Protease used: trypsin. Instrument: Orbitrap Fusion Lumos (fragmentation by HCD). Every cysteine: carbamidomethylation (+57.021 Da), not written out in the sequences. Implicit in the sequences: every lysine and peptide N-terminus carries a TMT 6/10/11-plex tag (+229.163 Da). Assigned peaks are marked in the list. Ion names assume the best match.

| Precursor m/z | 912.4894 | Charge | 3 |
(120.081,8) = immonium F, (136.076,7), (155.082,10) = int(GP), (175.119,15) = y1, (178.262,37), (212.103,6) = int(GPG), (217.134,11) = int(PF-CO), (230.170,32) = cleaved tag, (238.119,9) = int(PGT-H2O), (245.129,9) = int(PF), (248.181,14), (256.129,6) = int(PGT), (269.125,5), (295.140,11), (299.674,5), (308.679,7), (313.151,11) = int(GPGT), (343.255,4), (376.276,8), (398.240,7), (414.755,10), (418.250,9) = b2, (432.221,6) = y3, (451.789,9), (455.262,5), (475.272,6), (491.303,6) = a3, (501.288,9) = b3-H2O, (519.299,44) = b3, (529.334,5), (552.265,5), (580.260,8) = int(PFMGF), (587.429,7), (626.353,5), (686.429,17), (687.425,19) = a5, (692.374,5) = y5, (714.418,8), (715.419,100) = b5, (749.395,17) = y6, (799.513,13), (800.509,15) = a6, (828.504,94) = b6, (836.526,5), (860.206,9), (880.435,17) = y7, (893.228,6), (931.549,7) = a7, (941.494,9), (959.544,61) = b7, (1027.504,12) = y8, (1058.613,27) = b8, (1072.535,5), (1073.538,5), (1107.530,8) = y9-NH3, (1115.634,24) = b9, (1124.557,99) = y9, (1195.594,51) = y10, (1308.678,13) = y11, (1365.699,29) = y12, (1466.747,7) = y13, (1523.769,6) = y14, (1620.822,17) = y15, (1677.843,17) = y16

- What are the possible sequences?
  STTPVIMVGPGTGIAPFMGFIQER (confidence 0.99)

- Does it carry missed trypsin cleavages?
  None were missed.

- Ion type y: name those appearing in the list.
  y1, y3, y5, y6, y7, y8, y9, y10, y11, y12, y13, y14, y15 and y16.